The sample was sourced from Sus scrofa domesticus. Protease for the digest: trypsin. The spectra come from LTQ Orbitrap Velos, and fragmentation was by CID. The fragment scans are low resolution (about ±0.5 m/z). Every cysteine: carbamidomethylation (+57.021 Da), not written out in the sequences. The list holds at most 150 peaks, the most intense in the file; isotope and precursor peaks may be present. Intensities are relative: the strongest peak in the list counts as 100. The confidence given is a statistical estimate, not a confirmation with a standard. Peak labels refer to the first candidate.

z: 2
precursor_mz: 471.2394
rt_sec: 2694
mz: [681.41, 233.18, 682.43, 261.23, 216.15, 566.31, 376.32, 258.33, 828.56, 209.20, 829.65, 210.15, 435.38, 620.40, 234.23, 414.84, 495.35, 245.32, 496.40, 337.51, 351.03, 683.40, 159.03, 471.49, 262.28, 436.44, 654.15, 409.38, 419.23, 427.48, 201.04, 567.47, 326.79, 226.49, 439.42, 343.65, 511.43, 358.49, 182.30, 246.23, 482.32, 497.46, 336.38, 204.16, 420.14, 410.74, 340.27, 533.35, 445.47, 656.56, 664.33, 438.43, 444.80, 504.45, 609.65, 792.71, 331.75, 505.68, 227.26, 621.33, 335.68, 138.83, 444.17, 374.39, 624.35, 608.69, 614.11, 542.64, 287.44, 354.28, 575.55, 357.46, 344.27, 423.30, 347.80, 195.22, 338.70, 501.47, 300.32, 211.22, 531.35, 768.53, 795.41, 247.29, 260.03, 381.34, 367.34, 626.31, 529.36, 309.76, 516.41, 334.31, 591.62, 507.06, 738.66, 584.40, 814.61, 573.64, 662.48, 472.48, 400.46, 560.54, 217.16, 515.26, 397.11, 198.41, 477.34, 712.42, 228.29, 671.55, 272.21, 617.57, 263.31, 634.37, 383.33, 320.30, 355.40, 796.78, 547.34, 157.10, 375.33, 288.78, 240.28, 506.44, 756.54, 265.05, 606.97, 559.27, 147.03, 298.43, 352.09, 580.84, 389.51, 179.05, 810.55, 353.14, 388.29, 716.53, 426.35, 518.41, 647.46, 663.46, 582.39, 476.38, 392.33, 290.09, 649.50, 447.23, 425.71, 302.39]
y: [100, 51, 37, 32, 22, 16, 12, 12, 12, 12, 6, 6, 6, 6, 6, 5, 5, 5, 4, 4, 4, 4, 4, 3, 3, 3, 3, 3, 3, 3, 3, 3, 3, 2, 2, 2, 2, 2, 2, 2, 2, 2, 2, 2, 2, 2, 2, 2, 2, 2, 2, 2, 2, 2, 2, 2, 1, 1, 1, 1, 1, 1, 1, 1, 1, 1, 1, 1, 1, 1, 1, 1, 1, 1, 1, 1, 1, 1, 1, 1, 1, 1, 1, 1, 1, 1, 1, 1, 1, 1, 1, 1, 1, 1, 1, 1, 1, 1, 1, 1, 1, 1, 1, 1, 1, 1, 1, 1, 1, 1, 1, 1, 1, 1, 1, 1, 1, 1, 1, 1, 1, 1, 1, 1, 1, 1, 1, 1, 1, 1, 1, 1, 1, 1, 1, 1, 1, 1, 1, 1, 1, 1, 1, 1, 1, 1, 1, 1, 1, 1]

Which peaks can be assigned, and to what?
y5 at 495.35, y6 +A at 566.31, y7 +D at 681.41, y8 +F at 828.56, y8²⁺ at 414.84, b2 +IF at 261.23, b3 +D at 376.32, a2 at 233.18, y6 13C at 567.47, y7 13C at 682.43, y8 13C at 829.65

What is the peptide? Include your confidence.
IFDAGSFGK [0.99]

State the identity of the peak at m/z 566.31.
m/z 566.31 is identified as y6, representing the last 6 residues (AGSFGK), charge 1+.